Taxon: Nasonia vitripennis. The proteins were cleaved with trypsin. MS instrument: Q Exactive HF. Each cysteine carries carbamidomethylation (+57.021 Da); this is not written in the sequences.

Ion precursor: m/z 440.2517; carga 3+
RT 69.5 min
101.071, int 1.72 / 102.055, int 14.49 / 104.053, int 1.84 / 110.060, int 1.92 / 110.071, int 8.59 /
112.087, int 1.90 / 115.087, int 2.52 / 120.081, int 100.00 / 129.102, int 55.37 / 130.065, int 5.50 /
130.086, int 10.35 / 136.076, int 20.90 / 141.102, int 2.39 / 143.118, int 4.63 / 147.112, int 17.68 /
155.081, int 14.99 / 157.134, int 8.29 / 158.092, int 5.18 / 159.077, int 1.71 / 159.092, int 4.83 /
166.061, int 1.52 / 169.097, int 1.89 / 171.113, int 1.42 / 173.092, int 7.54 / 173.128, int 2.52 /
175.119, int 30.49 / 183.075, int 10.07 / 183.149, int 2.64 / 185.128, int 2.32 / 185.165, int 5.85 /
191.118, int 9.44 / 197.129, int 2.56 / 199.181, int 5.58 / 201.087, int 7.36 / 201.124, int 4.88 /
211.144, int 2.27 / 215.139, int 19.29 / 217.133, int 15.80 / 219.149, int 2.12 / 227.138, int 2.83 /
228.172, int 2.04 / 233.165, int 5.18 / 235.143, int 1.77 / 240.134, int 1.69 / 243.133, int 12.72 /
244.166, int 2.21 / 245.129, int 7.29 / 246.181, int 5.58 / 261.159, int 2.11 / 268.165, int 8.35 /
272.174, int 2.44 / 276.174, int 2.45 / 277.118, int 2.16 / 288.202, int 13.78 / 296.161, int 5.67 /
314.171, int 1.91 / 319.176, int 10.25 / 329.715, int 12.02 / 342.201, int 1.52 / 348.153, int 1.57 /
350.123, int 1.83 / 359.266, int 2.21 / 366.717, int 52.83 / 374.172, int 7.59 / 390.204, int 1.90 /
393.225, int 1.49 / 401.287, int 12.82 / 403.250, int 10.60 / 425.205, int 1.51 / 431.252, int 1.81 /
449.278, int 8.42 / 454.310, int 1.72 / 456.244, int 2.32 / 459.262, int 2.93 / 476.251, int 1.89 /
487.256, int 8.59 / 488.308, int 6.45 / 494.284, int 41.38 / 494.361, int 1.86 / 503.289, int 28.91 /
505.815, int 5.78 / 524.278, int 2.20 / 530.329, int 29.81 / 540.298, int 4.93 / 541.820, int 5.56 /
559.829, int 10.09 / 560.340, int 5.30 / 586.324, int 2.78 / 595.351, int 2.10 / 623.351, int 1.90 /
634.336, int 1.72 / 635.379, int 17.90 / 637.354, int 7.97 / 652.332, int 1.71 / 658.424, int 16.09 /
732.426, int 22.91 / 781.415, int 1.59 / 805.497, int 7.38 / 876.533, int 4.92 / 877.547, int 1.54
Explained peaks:
m/z 175.119: y1 +R
m/z 288.202: y2 +L
m/z 401.287: y3 +L
m/z 530.329: y4 +E
m/z 658.424: y5 +K
m/z 329.715: y5++
m/z 805.497: y6 +F
m/z 403.250: y6++
m/z 876.533: y7 +A
m/z 503.289: y8++ +E
m/z 559.829: y9++ +I
m/z 595.351: y10++ +A
m/z 201.087: b2 +EA
m/z 314.171: b3 +I
m/z 158.092: y1-NH3
m/z 494.284: y8-H2O++
m/z 183.075: b2-H2O
m/z 296.161: b3-H2O
m/z 425.205: b4-H2O
m/z 102.055: a1
m/z 173.092: a2
m/z 157.134: internal AI-CO
m/z 185.128: internal AI
m/z 215.139: internal IE-CO
m/z 243.133: internal IE
m/z 348.153: internal EAF
m/z 476.251: internal EAFK
m/z 112.087: imm(R-NH3)
m/z 120.081: imm(F)
Interpretation: EAIEAFKELLR [near certain]
Modified residues: none; Chemical formula: C60H99N15O18; Calculated monoisotopic mass: 1317.7293 Da; Intensity explained: 48%; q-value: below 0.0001; Precursor neutral mass: 1317.733 Da